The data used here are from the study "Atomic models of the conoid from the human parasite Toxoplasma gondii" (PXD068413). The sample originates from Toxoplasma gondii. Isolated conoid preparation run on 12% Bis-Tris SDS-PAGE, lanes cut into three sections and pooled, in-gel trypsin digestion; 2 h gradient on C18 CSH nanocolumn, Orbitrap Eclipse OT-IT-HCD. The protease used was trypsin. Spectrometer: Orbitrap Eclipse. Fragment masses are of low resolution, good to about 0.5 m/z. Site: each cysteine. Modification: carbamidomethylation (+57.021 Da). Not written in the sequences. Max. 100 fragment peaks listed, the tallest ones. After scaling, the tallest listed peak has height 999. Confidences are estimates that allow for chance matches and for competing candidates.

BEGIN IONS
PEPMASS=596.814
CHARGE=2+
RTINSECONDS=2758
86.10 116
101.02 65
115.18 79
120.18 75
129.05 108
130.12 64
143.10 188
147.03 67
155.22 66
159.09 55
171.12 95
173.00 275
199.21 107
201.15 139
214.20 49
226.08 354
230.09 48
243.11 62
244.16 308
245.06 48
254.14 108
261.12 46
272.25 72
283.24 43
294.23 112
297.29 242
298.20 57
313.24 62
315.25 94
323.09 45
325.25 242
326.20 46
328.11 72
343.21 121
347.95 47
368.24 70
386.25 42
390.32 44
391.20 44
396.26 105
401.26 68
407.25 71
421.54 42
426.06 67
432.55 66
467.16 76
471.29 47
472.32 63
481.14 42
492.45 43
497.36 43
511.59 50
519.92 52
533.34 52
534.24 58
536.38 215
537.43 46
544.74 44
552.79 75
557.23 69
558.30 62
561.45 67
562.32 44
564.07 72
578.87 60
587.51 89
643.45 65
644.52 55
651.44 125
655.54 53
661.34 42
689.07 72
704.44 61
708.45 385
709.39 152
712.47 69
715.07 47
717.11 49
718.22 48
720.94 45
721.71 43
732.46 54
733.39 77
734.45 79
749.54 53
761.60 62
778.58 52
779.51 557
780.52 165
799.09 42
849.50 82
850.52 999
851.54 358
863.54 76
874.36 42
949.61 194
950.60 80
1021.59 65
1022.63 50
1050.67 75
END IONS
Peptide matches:
  AATVAAGN(+0.98)ELFK (almost certain, 98%)
Modified residues: deamidation on N8
Monoisotopic mass: 1191.6136 Da
Explained intensity: 51%
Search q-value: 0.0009
Protein: Dense granule protein GRA12 (GRA12, S8GHD8)
Peak assignments: 86.10 L/I immonium, 115.18 a2, 120.18 F immonium, 143.10 b2, 226.08 b3-H2O, 244.16 b3, 294.23 y2, 315.25 a4, 325.25 b4-H2O, 343.21 b4, 386.25 a5, 396.26 b5-H2O, 407.25 y3, 536.38 y4, 537.43 y4 isotope, 651.44 y5, 708.45 y6, 709.39 y6 isotope, 779.51 y7, 780.52 y7 isotope, 850.52 y8, 851.54 y8 isotope, 949.61 y9, 950.60 y9 isotope, 1050.67 y10